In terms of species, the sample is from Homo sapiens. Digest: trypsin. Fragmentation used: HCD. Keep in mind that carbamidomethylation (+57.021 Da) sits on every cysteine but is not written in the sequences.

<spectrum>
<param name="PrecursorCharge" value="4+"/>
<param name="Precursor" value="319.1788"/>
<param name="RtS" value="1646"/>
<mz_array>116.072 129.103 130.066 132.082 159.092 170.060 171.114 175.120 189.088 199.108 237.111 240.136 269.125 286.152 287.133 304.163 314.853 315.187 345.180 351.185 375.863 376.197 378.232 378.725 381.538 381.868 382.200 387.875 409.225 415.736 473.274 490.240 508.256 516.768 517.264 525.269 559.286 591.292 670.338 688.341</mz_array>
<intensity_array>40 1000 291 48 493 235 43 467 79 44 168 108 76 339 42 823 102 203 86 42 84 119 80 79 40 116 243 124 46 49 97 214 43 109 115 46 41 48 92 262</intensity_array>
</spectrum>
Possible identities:
1. LKSEKPTWER, 99%
Chemical formula: C57H92N16O17
Calculated monoisotopic mass: 1272.6826 Da
Error: +2.7 ppm
Bonds covered: 6 of 9
Measured neutral mass: 1272.686 Da
Stretches of unproven order: L1-K2, S3-K5
Marked peaks:
159.092	imm(W)
171.114	int(PT-CO)
175.120	y1
199.108	int(PT)
237.111	y3-NH3++
286.152	y2-H2O
287.133	y2-NH3
304.163	y2
345.180	int(KSE)
473.274	int(KSEK)
490.240	y3
508.256	y8-NH3++
516.768	y8++
517.264	y8++ 13C
591.292	y4
670.338	y5-H2O
688.341	y5